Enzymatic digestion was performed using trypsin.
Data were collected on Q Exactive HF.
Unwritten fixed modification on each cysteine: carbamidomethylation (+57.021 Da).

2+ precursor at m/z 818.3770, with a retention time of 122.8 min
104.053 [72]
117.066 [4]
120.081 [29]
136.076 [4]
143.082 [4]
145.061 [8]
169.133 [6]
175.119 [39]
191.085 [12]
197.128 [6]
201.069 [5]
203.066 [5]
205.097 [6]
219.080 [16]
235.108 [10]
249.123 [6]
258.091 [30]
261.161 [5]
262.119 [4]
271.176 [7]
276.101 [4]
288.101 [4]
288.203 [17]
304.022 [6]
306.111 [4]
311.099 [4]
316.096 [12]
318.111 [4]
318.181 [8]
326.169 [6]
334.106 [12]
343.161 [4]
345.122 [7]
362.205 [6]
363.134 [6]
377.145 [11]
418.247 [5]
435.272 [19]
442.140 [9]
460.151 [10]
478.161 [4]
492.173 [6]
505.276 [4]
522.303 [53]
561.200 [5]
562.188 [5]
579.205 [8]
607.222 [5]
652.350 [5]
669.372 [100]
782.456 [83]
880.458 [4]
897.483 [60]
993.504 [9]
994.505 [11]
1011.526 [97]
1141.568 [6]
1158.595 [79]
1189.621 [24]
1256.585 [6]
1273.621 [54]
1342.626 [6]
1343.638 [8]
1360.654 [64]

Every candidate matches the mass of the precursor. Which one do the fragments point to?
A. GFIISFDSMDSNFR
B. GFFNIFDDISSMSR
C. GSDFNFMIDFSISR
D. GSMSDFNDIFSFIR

GSMSDFNDIFSFIR (D). The b and y ions that match come to 3 for A, 2 for B, 2 for C and 15 for D.

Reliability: high
What each peak is: imm M (104.053) | a2 (117.066) | imm F (120.081) | b2 (145.061) | y1 (175.119) | internal SM-28 (191.085) | internal SM-18 (201.069) | internal SD (203.066) | internal SM (219.080) | internal FS (235.108) | b3-18 (258.091) | internal IF (261.161) | internal FN (262.119) | y2-17 (271.176) | b3 (276.101) | internal SMS-18 (288.101) | y2 (288.203) | internal SMS (306.111) | internal MSD-18 (316.096) | internal MSD (334.106) | internal NDI (343.161) | b4-18 (345.122) | b4 (363.134) | internal DFN (377.145) | y3-17 (418.247) | y3 (435.272) | b5-18 (460.151) | b5 (478.161) | internal DFND (492.173) | y4-17 (505.276) | y4 (522.303) | b6-18 (607.222) | y5-17 (652.350) | y5 (669.372) | y6 (782.456) | y7-17 (880.458) | y7 (897.483) | y8-17 (994.505) | y8 (1011.526) | y9-17 (1141.568) | y9 (1158.595) | y10-17 (1256.585) | y10 (1273.621) | y11-17 (1343.638) | y11 (1360.654)